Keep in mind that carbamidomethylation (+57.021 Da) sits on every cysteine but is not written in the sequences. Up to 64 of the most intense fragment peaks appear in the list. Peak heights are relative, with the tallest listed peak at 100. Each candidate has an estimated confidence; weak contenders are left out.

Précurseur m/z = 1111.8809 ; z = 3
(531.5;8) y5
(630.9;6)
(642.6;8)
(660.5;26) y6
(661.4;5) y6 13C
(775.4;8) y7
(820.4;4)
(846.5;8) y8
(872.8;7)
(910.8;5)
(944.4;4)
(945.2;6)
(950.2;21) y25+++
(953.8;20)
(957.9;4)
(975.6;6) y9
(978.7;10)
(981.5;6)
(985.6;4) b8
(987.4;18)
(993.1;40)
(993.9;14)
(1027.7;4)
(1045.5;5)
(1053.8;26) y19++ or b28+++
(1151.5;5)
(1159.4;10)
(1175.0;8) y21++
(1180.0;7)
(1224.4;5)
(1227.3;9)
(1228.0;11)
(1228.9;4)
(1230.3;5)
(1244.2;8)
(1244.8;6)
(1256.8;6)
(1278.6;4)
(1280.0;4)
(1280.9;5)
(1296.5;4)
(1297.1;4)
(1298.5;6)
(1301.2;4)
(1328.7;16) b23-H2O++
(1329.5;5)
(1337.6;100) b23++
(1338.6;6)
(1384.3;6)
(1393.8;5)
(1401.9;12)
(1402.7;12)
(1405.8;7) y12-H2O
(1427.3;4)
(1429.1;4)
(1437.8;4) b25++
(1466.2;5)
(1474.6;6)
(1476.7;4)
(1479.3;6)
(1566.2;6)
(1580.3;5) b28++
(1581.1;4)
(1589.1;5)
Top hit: LQDETNQRLEAENNLAAYRQ[Deamidated]EADEATLAR, 0.50; LQDETNQRLEAENN[Deamidated]LAAYRQEADEATLAR, 0.15; LQDETNQRLEAEN[Deamidated]NLAAYRQEADEATLAR, 0.15; something else, 0.20
These differ only in where the modification sits.

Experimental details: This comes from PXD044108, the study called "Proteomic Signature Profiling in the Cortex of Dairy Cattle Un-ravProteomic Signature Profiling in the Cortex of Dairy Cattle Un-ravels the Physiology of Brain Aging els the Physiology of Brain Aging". Sampled organism(s): Bos taurus. Sample details: material: brain cortex; health: healthy; treatment: aged (16-24 years). Protease: trypsin. How were the spectra acquired? On LTQ Orbitrap, using CID. Fragments were measured at unit resolution, so match them within 0.5 m/z.